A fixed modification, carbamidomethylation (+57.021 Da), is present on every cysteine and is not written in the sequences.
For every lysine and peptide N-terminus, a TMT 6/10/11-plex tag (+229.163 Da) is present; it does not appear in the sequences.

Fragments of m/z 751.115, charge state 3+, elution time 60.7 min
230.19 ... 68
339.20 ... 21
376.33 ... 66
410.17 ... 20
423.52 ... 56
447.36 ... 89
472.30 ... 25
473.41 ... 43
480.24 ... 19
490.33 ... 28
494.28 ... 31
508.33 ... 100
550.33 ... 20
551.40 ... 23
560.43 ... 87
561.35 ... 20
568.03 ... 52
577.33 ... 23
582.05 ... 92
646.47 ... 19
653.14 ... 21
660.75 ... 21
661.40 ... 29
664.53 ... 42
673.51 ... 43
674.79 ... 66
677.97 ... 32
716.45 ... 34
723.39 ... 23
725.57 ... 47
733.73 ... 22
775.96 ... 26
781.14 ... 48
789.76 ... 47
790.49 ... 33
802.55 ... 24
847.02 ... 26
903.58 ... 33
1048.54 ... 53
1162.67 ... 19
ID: EKEVAFWTELLAK
Estimated confidence: very strong
Modifications: only the fixed ones; Molecular formula: C98[13C]12H174N19[15N]3O27; Matched intensity: 55%; Cleavages seen: 10 of 12; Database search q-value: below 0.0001; Taxon: Mus musculus; Measured neutral mass: 2250.323 Da
Explained peaks: y1 = 376.33 | b3^2 = 423.52 | y2 = 447.36 | b5^2 = 508.33 | y3 = 560.43 | y3 isotope = 561.35 | b6^2 = 582.05 | y4 = 673.51 | b7^2 = 674.79 | b2 = 716.45 | b8^2 = 725.57 | b9-H2O^2 = 781.14 | b9^2 = 789.76 | y5 = 802.55 | y6 = 903.58 | b6 = 1162.67

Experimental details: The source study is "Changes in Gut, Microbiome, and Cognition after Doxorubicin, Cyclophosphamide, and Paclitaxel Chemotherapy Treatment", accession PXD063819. The sample material stems from Mus musculus. Protein reduced, alkylated, chloroform/methanol extracted, trypsin digested, TMT 10-plex labelled and pooled; high-pH reversed-phase fractionation into 18 super-fractions; nanoLC C18 on Orbitrap Eclipse with SPS-MS3 reporter quantification. Digested with trypsin. The experiment used Orbitrap Eclipse as its mass spectrometer. Fragment tolerance: 0.5 m/z.